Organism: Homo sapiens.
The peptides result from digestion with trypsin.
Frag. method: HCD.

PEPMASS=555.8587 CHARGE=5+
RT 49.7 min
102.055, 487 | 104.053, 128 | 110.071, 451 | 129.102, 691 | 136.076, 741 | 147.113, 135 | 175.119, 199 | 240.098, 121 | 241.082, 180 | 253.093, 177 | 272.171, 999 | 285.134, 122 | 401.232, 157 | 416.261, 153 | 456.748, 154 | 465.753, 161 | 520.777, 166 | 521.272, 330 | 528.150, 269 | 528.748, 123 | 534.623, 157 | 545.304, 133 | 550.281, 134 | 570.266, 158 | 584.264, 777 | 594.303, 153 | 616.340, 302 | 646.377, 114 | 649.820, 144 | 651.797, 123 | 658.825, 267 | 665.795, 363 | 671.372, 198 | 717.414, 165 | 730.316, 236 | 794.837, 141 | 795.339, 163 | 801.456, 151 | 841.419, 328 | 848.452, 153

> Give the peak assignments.
102.055  Imm-E
110.071  Imm-H
136.076  Imm-Y
175.119  y1
253.093  b2
401.232  y7²⁺
416.261  y3
456.748  y8-H2O²⁺
465.753  y8²⁺
520.777  y9-H2O²⁺
521.272  y9-NH3²⁺
528.150  b4
545.304  y4
584.264  b9²⁺
594.303  y10²⁺
616.340  y5
649.820  y11-H2O²⁺
658.825  y11²⁺
665.795  b10²⁺
730.316  b11²⁺
794.837  b12²⁺
795.339  b12²⁺ iso1
801.456  y7

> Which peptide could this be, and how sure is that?
HDC[Carbamidomethyl]DLLREQYEEEQEGKAELQR
Chance of being right: 0.99
Looks chimeric with: KAITDAAM[Oxidation]MAEELKK [z=3] - y1 147.113, y5 646.377, b7 671.372, y6 717.414, y7 848.452